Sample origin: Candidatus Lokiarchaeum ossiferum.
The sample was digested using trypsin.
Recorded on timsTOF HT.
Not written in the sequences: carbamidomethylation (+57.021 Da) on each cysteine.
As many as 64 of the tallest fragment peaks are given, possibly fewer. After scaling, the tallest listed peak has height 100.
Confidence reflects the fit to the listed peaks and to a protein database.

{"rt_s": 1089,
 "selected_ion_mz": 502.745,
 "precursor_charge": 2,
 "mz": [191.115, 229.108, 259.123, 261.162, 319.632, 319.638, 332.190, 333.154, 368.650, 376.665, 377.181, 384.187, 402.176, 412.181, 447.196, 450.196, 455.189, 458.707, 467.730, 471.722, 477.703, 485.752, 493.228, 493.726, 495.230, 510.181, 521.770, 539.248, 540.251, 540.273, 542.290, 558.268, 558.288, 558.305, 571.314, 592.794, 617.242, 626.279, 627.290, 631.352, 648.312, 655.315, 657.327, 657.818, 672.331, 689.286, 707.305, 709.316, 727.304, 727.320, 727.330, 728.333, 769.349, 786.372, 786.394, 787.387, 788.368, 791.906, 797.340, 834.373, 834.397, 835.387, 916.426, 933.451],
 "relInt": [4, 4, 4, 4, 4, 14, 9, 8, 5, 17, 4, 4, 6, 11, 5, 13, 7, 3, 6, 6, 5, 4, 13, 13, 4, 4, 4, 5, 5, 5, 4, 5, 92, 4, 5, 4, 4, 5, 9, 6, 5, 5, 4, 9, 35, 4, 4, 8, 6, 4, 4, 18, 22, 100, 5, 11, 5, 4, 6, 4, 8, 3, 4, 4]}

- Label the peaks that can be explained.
    786.372 y7
  558.288 y5
  672.331 y6
  769.349 y7-NH3
  412.181 int NPEA
  332.190 y3
  333.154 b3
  455.189 int NNPE
  727.304 b7-NH3
  655.315 y6-NH3
  447.196 b4
  540.273 y5-H2O
  933.451 y8
  191.115 a2
  916.426 y8-NH3
  458.707 y8-NH3++

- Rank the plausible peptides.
  AFNNPEANK (99%)